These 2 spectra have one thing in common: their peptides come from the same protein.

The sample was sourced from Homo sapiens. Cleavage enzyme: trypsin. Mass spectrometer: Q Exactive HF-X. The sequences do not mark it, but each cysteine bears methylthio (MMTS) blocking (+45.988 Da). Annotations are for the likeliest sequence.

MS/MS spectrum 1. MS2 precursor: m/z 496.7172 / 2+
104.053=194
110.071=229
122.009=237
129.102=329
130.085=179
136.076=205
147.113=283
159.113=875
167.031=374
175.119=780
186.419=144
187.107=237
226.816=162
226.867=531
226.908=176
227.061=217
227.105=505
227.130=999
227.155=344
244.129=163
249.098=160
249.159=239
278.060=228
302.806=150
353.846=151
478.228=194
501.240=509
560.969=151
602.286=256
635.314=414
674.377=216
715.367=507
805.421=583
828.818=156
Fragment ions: 175.119 (y1) | 501.240 (y4) | 602.286 (y5) | 715.367 (y6) | 278.060 (b2) | 122.009 (a1)
Top hit: CQLTPNDR
Confidence: almost certain

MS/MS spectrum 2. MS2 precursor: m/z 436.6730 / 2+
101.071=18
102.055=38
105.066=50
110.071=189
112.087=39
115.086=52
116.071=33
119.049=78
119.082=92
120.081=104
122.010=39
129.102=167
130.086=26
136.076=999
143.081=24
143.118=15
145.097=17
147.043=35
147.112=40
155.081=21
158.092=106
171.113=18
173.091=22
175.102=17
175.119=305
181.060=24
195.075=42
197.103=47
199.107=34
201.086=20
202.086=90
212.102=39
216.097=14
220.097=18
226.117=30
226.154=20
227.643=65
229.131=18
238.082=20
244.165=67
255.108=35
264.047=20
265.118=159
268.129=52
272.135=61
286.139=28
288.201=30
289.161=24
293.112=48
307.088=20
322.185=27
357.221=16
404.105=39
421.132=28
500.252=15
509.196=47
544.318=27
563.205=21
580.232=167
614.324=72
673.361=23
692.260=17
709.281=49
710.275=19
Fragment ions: 175.119 (y1) | 289.161 (y2) | 509.196 (y4) | 580.232 (y5) | 709.281 (y6) | 293.112 (b2) | 158.092 (y1-NH3) | 272.135 (y2-NH3) | 421.132 (y3-NH3) | 563.205 (y5-NH3) | 265.118 (a2) | 115.086 (int AA-CO) | 143.081 (int AA) | 173.091 (int EA-CO) | 201.086 (int EA) | 264.047 (int CN) | 102.055 (immonium E) | 112.087 (immonium R-NH3) | 136.076 (immonium Y)
Top hit: YEAACNR
Confidence: almost certain

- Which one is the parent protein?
  Integrin-linked kinase-associated serine/threonine phosphatase 2C (ILKAP, Q9H0C8).

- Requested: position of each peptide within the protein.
  CQLTPNDR (312-319), YEAACNR (363-369).

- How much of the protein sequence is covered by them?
  They cover 15 of 392 residues (4%).